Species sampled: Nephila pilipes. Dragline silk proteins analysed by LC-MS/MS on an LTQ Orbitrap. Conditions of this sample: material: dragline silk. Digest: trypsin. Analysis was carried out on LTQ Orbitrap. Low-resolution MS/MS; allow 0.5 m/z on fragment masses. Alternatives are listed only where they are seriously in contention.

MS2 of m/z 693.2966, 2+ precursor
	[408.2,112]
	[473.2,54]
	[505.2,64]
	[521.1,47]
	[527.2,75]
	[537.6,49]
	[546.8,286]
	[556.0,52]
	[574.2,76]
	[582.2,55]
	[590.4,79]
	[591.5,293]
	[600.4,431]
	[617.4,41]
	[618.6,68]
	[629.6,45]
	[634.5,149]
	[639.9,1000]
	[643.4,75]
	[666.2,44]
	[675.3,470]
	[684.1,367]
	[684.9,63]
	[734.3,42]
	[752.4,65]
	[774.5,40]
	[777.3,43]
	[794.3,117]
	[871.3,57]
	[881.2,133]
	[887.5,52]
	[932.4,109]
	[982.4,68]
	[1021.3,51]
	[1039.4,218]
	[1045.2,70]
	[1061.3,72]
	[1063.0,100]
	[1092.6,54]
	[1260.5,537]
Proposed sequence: VSC[+57.0215]GTSC[+57.0215]P[+15.9949]LTC[+57.0215]K
Assignment confidence: 75%
Also possible: something unlisted, 25%
Measured neutral mass: 1384.579 Da
Fragment annotation:
mz,ion
408.2,y3
505.2,b5
521.1,y4
574.2,b6-H2O
591.5,y10-H2O²⁺
600.4,y10²⁺
634.5,y5
684.1,precursor-H2O²⁺
734.3,b7-H2O
752.4,b7
777.3,y6-NH3
794.3,y6
881.2,y7
982.4,y8
1039.4,y9